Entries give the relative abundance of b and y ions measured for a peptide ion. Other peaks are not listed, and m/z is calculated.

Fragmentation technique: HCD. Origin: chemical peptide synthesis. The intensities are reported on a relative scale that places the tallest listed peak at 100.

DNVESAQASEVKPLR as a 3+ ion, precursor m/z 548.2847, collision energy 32
peak(175.119, 6) [y1+]; peak(230.077, 100) [b2+]; peak(288.203, 1) [y2+]; peak(329.146, 10) [b3+]; peak(385.256, 29) [y3+]; peak(414.751, 5) [y7++]; peak(450.269, 7) [y8++]; peak(458.188, 3) [b4+]
peak(513.351, 15) [y4+]; peak(514.298, 11) [y9++]; peak(549.817, 23) [y10++]; peak(593.333, 68) [y11++]; peak(612.419, 11) [y5+]; peak(657.854, 55) [y12++]; peak(707.388, 27) [y13++]; peak(741.462, 10) [y6+]
peak(764.410, 2) [y14++]; peak(828.494, 30) [y7+]; peak(899.531, 31) [y8+]; peak(1027.589, 8) [y9+]; peak(1098.627, 3) [y10+]; peak(1185.659, 4) [y11+]

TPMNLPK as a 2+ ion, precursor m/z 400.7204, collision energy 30
peak(147.113, 8) [y1+]; peak(199.108, 5) [b2+]; peak(244.166, 43) [y2+]; peak(301.670, 1) [y5++]; peak(330.148, 1) [b3+]; peak(350.197, 100) [y6++]; peak(357.250, 5) [y3+]; peak(444.191, 4) [b4+]
peak(471.293, 14) [y4+]; peak(557.275, 3) [b5+]; peak(602.333, 39) [y5+]; peak(699.386, 22) [y6+]

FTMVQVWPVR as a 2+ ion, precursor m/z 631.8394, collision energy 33
peak(175.119, 17) [y1+]; peak(249.123, 31) [b2+]; peak(274.187, 2) [y2+]; peak(371.240, 51) [y3+]; peak(380.164, 13) [b3+]; peak(392.727, 2) [y6++]; peak(442.261, 1) [y7++]; peak(479.232, 7) [b4+]
peak(507.781, 1) [y8++]; peak(557.319, 69) [y4+]; peak(607.291, 3) [b5+]; peak(656.388, 55) [y5+]; peak(706.359, 2) [b6+]; peak(784.446, 100) [y6+]; peak(883.515, 56) [y7+]; peak(892.439, 1) [b7+]
peak(1014.555, 49) [y8+]; peak(1115.603, 9) [y9+]

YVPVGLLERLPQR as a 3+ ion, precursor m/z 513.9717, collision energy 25
peak(175.119, 1) [y1+]; peak(263.139, 8) [b2+]; peak(400.230, 1) [y3+]; peak(456.275, 1) [y7++]; peak(512.817, 1) [y8++]; peak(513.314, 1) [y4+]; peak(541.327, 11) [y9++]; peak(590.862, 5) [y10++]
peak(639.388, 100) [y11++]; peak(688.922, 1) [y12++]

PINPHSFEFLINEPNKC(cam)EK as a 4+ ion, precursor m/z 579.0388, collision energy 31
peak(147.113, 47) [y1+]; peak(211.144, 74) [b2+]; peak(280.153, 23) [b5++]; peak(323.669, 27) [b6++]; peak(325.187, 18) [b3+]; peak(388.192, 37) [y6++]; peak(436.186, 13) [y3+]; peak(461.725, 18) [b8++]
peak(509.735, 8) [y8++]; peak(535.259, 57) [b9++]; peak(564.281, 21) [y4+]; peak(566.277, 34) [y9++]; peak(591.801, 29) [b10++]; peak(622.819, 28) [y10++]; peak(631.305, 80) [y15+++]; peak(646.331, 12) [b6+]
peak(648.343, 9) [b11++]; peak(663.656, 44) [y16+++]; peak(678.324, 15) [y5+]; peak(680.000, 8) [b17+++]; peak(696.353, 49) [y11++]; peak(701.670, 27) [y17+++]; peak(705.364, 17) [b12++]; peak(739.365, 20) [y18+++]
peak(760.874, 32) [y12++]; peak(775.377, 100) [y6+]; peak(834.409, 18) [y13++]; peak(877.925, 46) [y14++]; peak(904.419, 12) [y7+]; peak(922.442, 18) [b8+]; peak(946.454, 11) [y15++]; peak(994.980, 13) [y16++]
peak(1018.462, 42) [y8+]; peak(1069.510, 23) [b9+]

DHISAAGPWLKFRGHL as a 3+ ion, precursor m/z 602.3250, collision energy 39
peak(127.050, 1) [b2++]; peak(132.102, 13) [y1+]; peak(253.093, 100) [b2+]; peak(269.161, 6) [y2+]; peak(298.145, 1) [b6++]; peak(326.182, 5) [y3+]; peak(366.177, 18) [b3+]; peak(379.227, 2) [y6++]
peak(453.209, 5) [b4+]; peak(482.283, 4) [y4+]; peak(524.246, 4) [b5+]; peak(528.809, 2) [y8++]; peak(577.335, 6) [y9++]; peak(595.283, 3) [b6+]; peak(605.846, 5) [y10++]; peak(629.352, 17) [y5+]
peak(641.364, 5) [y11++]; peak(652.305, 13) [b7+]; peak(676.883, 2) [y12++]; peak(720.399, 7) [y13++]; peak(757.447, 28) [y6+]; peak(870.531, 15) [y7+]; peak(1056.610, 7) [y8+]; peak(1153.663, 5) [y9+]
peak(1210.684, 3) [y10+]

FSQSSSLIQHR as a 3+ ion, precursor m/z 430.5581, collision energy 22
peak(175.119, 8) [y1+]; peak(235.108, 18) [b2+]; peak(312.178, 8) [y2+]; peak(420.738, 9) [y7++]; peak(440.236, 18) [y3+]; peak(464.254, 35) [y8++]; peak(528.283, 67) [y9++]; peak(553.320, 10) [y4+]
peak(571.799, 100) [y10++]

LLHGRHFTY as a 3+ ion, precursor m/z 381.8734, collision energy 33
peak(182.081, 93) [y1+]; peak(227.175, 9) [b2+]; peak(283.129, 29) [y2+]; peak(284.132, 3) [y4++]; peak(289.182, 2) [b5++]; peak(357.712, 33) [b6++]; peak(364.234, 14) [b3+]; peak(390.693, 2) [y6++]
peak(421.256, 4) [b4+]; peak(431.246, 6) [b7++]; peak(459.222, 100) [y7++]; peak(481.770, 2) [b8++]; peak(515.765, 8) [y8++]; peak(567.256, 5) [y4+]; peak(577.357, 27) [b5+]; peak(714.416, 23) [b6+]
peak(723.357, 4) [y5+]; peak(780.379, 73) [y6+]; peak(917.438, 7) [y7+]

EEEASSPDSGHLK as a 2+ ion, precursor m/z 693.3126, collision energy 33
peak(147.113, 25) [y1+]; peak(259.092, 39) [b2+]; peak(260.197, 12) [y2+]; peak(388.135, 29) [b3+]; peak(459.172, 20) [b4+]; peak(753.389, 100) [y7+]; peak(840.421, 38) [y8+]; peak(927.453, 75) [y9+]
peak(998.490, 46) [y10+]; peak(1127.533, 24) [y11+]